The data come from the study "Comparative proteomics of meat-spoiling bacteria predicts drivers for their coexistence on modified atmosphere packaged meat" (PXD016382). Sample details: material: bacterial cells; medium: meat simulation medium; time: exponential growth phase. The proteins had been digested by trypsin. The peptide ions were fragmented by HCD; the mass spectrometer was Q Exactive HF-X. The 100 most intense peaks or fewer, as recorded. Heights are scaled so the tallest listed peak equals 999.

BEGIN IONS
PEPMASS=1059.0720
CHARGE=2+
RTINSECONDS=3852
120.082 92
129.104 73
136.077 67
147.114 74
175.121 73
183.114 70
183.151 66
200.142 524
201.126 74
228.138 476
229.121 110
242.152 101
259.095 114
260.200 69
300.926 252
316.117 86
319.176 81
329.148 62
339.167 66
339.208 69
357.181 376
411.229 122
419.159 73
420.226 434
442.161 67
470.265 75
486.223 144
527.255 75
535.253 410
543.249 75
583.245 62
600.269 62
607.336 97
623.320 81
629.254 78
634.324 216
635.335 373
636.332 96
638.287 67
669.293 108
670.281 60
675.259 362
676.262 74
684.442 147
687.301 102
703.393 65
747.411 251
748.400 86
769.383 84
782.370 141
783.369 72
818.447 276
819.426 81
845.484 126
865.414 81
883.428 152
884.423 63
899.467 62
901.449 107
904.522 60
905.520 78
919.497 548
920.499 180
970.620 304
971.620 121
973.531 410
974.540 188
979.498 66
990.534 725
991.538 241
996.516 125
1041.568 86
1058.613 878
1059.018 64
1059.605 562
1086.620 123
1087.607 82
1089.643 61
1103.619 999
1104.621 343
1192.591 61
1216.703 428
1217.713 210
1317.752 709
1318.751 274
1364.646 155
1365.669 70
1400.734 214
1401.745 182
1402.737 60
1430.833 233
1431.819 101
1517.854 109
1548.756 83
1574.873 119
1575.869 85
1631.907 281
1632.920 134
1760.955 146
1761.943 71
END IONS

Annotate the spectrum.
175.121 (y1 +R); 319.176 (y3 +GS); 420.226 (y4 +T); 535.253 (y5 +D); 634.324 (y6 +V); 747.411 (y7 +L); 818.447 (y8 +A); 919.497 (y9 +T); 990.534 (y10 +A); 1103.619 (y11 +L); 1216.703 (y12 +I); 1317.752 (y13 +T); 1430.833 (y14 +L); 1517.854 (y15 +S); 1574.873 (y16 +G); 1631.907 (y17 +G); 1760.955 (y18 +E); 228.138 (b2 +NI); 357.181 (b3 +E); 486.223 (b4 +E); 543.249 (b5 +G); 600.269 (b6 +G); 687.301 (b7 +S); 339.167 (b3-H2O); 583.245 (b6-NH3); 669.293 (b7-H2O); 670.281 (b7-NH3); 782.370 (b8-H2O); 883.428 (b9-H2O); 996.516 (b10-H2O); 200.142 (a2); 183.114 (int SL-H2O); 201.126 (int SL); 259.095 (int EE); 316.117 (int EEG); 783.369 (b8-H2O isotope); 920.499 (y9 isotope); 991.538 (y10 isotope); 1104.621 (y11 isotope); 1217.713 (y12 isotope); 1318.751 (y13 isotope); 1575.869 (y16 isotope); 1632.920 (y17 isotope)

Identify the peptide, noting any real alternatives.
NIEEGGSLTILATALVDTGSR
P(correct): 0.99

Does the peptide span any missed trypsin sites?
None present.

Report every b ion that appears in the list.
b2, b3, b4, b5, b6 and b7.